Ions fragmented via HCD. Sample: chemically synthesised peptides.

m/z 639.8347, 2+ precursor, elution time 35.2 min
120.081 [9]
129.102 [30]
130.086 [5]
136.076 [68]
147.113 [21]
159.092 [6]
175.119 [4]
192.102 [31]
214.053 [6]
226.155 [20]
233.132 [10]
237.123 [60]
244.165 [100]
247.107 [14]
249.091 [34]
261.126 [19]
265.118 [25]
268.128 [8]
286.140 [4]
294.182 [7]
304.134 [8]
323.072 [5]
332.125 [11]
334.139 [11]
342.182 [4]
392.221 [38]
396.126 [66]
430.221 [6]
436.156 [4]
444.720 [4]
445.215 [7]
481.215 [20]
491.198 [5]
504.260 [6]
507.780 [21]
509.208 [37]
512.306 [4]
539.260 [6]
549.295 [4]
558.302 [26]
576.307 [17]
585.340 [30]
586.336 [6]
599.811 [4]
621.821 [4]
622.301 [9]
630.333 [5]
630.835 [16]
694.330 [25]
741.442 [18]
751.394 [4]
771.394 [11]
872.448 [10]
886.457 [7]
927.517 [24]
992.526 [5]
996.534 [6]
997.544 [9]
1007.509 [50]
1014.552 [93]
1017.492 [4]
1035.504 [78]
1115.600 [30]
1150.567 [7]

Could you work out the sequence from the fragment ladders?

The 2+ precursor ion, m/z 639.8347, has neutral mass 1277.655 Da.

y series, read from the C-terminus, starting from water plus a proton (19.018):
y1 147.113: +128.095 = K
y2 244.165: +97.052 = P
y(n) 585.340: +341.175 = a gap that this step does not resolve
y(n) 741.442: +156.102 = R
y(n) 927.517: +186.075 = W
y(n) 1014.552: +87.035 = S
y(n) 1115.600: +101.048 = T
Gap between the last y ion and the whole peptide (MH+): 163.06 = Y

Start at 1.007 (a proton) and follow the b series from the N-terminus:
b2 265.118: +264.111 = tentatively T + Y, order unknown
b(n) 694.330: +429.212 = a gap that this step does not resolve
b(n) 1035.504: +341.174 = a gap that this step does not resolve
Delta (MH+ - H2O - last b): 225.15 = tentatively K + P, order unknown

Putting the steps together: YTSWR[341.174]PK. This is not a full sequence.

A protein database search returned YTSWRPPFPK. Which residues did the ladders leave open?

PPF weighs 341.174, for the gap of 341.174.
Its calculated mass is 1277.656 Da, and the precursor gives 1277.655.

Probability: 0.99
Fragment annotation:
244.165: y2
1014.552: y8
1035.504: b8
136.076: imm. Y
237.123: a2
1007.509: a8
1115.600: y9
585.340: y5
129.102: y1-18
558.302: y9(2+)
694.330: b5
265.118: b2
927.517: y7
507.780: y8(2+)
147.113: y1
226.155: y2-18
741.442: y6
630.835: precursor-18(2+)
247.107: b2-18
334.139: b3-18
120.081: imm. F
159.092: imm. W
430.221: SWR internal
996.534: y8-18
130.086: y1-17
1017.492: b8-18
444.720: b7(2+)
549.295: y9-18(2+)
342.182: PPF internal